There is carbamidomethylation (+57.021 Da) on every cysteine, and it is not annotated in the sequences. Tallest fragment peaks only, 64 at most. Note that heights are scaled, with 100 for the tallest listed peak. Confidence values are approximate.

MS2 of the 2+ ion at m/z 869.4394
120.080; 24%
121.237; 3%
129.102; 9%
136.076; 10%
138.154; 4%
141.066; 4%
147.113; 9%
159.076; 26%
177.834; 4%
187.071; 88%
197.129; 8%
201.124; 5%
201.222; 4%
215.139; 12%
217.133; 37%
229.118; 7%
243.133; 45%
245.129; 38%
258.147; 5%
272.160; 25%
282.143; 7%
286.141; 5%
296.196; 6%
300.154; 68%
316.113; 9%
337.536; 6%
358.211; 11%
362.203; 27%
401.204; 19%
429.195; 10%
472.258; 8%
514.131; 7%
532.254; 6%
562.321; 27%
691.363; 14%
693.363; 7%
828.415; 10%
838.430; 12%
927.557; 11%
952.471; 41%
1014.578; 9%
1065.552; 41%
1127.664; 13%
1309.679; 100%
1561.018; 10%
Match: GELEPFLNFESLSQK
Chance of being right: 0.99
Runners-up: n/a
Elemental formula: C79H120N18O26
Calculated monoisotopic mass: 1736.8621 Da
Stretches of unproven order: G1-E2, P5-F6, S11-L12, S13-Q14
Annotation:
- 147.113: y1 +K
- 362.203: y3 +SQ
- 562.321: y5 +SL
- 691.363: y6 +E
- 838.430: y7 +F
- 952.471: y8 +N
- 1065.552: y9 +L
- 1309.679: y11 +PF
- 187.071: b2 +GE
- 300.154: b3 +L
- 429.195: b4 +E
- 129.102: y1-H2O
- 258.147: y2-NH3
- 282.143: b3-H2O
- 159.076: a2
- 272.160: a3
- 401.204: a4
- 201.124: int. SL
- 215.139: int. EL-CO
- 217.133: int. PF-CO
- 243.133: int. EL
- 245.129: int. PF
- 358.211: int. PFL
- 472.258: int. PFLN
- 120.080: immonium F

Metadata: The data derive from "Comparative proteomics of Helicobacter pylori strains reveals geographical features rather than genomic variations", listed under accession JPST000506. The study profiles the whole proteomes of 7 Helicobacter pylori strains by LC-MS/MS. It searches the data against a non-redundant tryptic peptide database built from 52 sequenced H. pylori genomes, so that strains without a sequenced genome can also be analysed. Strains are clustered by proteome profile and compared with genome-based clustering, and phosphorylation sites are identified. The sample: organism: Helicobacter pylori. Proteolytic enzyme: trypsin.